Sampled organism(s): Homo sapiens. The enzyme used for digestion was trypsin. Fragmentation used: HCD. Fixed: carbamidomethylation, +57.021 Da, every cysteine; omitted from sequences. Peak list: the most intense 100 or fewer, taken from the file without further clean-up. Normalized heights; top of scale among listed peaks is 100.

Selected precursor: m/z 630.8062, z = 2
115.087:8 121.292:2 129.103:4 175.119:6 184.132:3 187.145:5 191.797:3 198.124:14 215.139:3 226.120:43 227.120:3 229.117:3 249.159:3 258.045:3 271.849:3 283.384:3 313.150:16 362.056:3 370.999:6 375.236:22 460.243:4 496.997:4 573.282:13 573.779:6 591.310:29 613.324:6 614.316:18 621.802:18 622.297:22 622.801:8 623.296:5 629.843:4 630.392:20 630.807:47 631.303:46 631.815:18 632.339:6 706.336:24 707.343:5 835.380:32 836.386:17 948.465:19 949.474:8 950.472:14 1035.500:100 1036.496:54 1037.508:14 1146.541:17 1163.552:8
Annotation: 175.119 (y1), 375.236 (y3), 591.310 (y5), 706.336 (y6), 835.380 (y7), 948.465 (y8), 1035.500 (y9), 1163.552 (y10), 226.120 (b2), 313.150 (b3), 198.124 (a2), 621.802 (p-18^2+), 622.297 (p-17^2+), 630.807 (p^2+), 229.117 (internal DL), 622.801 (p-17^2+ isotope), 631.303 (p^2+ isotope), 707.343 (y6 isotope), 836.386 (y7 isotope), 949.474 (y8 isotope), 1036.496 (y9 isotope), 1037.508 (y9 2nd isotope)
Match: PQSLEDTDLSR
Probability: 99%
PTMs: none
Precursor error: -1.2 ppm
Explained intensity: 75%
Bond coverage: 8 of 10
Taxon: Homo sapiens
Observed mass: 1259.598 Da